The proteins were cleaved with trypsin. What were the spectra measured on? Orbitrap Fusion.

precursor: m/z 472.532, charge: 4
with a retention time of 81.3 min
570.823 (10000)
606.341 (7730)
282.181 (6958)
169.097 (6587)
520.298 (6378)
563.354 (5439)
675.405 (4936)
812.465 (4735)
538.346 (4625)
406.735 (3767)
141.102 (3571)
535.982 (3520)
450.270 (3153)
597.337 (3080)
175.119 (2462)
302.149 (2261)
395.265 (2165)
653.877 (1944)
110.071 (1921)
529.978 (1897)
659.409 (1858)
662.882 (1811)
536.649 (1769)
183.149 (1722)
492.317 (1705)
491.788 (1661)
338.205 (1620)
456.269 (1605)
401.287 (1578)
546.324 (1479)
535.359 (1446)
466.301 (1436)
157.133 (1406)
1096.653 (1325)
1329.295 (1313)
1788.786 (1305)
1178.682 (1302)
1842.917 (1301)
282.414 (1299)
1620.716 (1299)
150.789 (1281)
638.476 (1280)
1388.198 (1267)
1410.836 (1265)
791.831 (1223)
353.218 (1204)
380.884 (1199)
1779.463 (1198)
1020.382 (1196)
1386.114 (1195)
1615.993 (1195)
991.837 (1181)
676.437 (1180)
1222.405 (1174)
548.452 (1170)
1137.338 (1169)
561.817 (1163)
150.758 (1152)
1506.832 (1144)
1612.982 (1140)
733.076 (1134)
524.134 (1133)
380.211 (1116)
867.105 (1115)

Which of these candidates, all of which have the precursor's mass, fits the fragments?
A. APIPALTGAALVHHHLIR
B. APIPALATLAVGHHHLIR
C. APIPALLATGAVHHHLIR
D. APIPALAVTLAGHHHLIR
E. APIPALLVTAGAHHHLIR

C

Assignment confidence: 98%
Peak labels:
y10++ 570.823
y11++ 606.341
b3 282.181
b2 169.097
y9++ 520.298
b6 563.354
y5 675.405
y6 812.465
y4 538.346
y6++ 406.735
a2 141.102
y15+++ 535.982
b5 450.270
y11-H2O++ 597.337
y1 175.119
int. IPAL 395.265
y12-H2O++ 653.877
imm(H) 110.071
y12++ 662.882
int. PIPAL 492.317
y8++ 491.788
y5++ 338.205
y7++ 456.269
y3 401.287
a6 535.359
int. PALLA 466.301
y10+++ 380.884
b7 676.437
y10-H2O++ 561.817